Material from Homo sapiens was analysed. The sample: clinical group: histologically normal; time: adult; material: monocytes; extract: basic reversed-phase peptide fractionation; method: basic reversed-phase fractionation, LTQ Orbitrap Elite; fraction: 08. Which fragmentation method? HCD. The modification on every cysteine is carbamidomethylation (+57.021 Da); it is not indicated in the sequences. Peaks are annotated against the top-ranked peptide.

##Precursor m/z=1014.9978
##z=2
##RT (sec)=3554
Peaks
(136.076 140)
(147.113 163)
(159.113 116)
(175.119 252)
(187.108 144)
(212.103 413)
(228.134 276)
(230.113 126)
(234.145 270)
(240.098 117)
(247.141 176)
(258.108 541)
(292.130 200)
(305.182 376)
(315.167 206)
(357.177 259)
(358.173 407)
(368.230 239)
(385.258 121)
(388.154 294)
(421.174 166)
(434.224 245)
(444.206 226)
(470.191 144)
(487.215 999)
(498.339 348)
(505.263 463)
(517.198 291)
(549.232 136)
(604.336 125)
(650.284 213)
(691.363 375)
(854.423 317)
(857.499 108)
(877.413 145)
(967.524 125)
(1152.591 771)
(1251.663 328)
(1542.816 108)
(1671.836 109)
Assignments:
* 147.113 = y1 +K
* 234.145 = y2 +S
* 305.182 = y3 +A
* 434.224 = y4 +E
* 505.263 = y5 +A
* 604.336 = y6 +V
* 691.363 = y7 +S
* 854.423 = y8 +Y
* 967.524 = y9 +L
* 1152.591 = y11 +GQ
* 1251.663 = y12 +V
* 1671.836 = y15 +EYQ
* 230.113 = b2 +(+43.01)-SV
* 358.173 = b3 +Q
* 487.215 = b4 +E
* 650.284 = b5 +Y
* 877.413 = b7 +QV
* 212.103 = b2-H2O
* 470.191 = b4-NH3
* 159.113 = int. SV-CO
* 187.108 = int. SV
* 228.134 = int. VQ
* 240.098 = int. QE-H2O
* 258.108 = int. QE
* 292.130 = int. YQ
* 357.177 = int. VQE
* 421.174 = int. QEY
* 549.232 = int. QEYQ
* 136.076 = imm(Y)
Sequence: (+43.01)-SVQEYQVGQLYSVAEASK
Match confidence: 99%
Other candidates: -
From protein: Phosphatidylinositol transfer protein beta isoform (PITPNB, P48739)
Residues: 14-31
Observed mass: 2027.981 Da